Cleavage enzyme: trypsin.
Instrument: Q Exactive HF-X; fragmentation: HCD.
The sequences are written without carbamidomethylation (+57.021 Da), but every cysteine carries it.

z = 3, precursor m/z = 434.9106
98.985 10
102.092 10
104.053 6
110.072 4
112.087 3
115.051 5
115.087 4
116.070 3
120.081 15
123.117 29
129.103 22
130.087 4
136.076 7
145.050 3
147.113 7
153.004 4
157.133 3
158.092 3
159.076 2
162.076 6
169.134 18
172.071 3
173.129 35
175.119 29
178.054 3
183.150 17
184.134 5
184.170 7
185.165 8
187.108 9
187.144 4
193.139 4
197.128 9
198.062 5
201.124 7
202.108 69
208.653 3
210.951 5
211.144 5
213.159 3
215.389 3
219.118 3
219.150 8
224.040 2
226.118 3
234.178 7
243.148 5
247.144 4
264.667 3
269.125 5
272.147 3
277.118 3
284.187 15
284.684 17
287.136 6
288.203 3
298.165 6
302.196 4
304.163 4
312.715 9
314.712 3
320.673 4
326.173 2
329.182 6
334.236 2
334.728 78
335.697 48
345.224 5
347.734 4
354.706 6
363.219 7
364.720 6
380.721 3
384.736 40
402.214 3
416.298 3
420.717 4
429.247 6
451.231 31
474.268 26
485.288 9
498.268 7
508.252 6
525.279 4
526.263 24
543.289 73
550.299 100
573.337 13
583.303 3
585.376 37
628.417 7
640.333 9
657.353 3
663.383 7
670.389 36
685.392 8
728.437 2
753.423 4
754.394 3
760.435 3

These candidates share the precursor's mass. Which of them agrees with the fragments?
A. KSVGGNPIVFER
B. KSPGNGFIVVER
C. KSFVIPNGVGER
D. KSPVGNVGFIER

Answer: A
b and y ions that find a matching peak: 13 for A, 2 for B, 2 for C and 2 for D.

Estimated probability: 0.99
What each peak is: {"immonium R-NH3": 112.087, "immonium F": 120.081, "y(1)-NH3": 158.092, "y(1)": 175.119, "y(3) 2+": 226.118, "int(GNP)": 269.125, "b(6) 2+": 272.147, "y(2)-NH3": 287.136, "y(2)": 304.163, "b(7) 2+": 320.673, "y(6) 2+": 380.721, "b(5)": 429.247, "y(3)": 451.231, "b(6)-H2O": 525.279, "b(6)-NH3": 526.263, "b(6)": 543.289, "y(4)": 550.299, "y(5)": 663.383, "b(8)": 753.423, "y(6)": 760.435}